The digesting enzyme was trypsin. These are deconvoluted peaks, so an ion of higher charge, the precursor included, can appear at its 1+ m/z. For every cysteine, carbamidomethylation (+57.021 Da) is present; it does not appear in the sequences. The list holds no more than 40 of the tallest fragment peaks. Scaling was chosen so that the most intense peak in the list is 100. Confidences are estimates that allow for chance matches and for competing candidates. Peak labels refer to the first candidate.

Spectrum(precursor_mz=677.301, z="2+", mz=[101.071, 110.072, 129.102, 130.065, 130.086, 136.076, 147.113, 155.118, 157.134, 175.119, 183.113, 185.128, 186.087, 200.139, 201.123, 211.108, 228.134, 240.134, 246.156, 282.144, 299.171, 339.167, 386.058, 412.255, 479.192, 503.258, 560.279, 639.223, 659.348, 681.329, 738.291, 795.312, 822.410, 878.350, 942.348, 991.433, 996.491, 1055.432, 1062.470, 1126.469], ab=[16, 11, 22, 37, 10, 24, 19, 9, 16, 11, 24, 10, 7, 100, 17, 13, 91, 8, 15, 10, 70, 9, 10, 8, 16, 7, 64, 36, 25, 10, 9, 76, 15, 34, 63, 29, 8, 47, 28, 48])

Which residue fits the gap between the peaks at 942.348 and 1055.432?
Subtraction gives 113.084, which matches the residue mass of leucine or isoleucine (L/I) (113.084).

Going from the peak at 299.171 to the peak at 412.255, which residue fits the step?
The gap equals 113.084 and corresponds to leucine or isoleucine (L/I), which has a residue mass of 113.084.

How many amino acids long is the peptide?
It contains 12 residues.

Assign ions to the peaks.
[(147.113, "y1 +K"), (479.192, "y4 +CGD"), (639.223, "y5 +C"), (738.291, "y6 +V"), (795.312, "y7 +G"), (942.348, "y8 +M[Oxidation]"), (1055.432, "y9 +L"), (1126.469, "y10 +A"), (228.134, "b2 +NL"), (299.171, "b3 +A"), (412.255, "b4 +L"), (129.102, "y1-H2O"), (130.086, "y1-NH3"), (878.350, "y8-CH4SO"), (991.433, "y9-CH4SO"), (1062.470, "y10-CH4SO"), (211.108, "b2-NH3"), (282.144, "b3-NH3"), (200.139, "a2"), (157.134, "internal LA-CO"), (185.128, "internal LA")]

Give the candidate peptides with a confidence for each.
NLALM[Oxidation]GVCCGDK (0.99)

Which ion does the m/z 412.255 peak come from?
The peak at m/z 412.255 is b4: the first 4 residues (NLAL), charge 1+.

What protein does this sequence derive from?
E1 ubiquitin-activating enzyme (LOC104249942, A0A1U7Z1K3, Nicotiana sylvestris), residues 510 to 521; number of other genes with the same peptide: 3.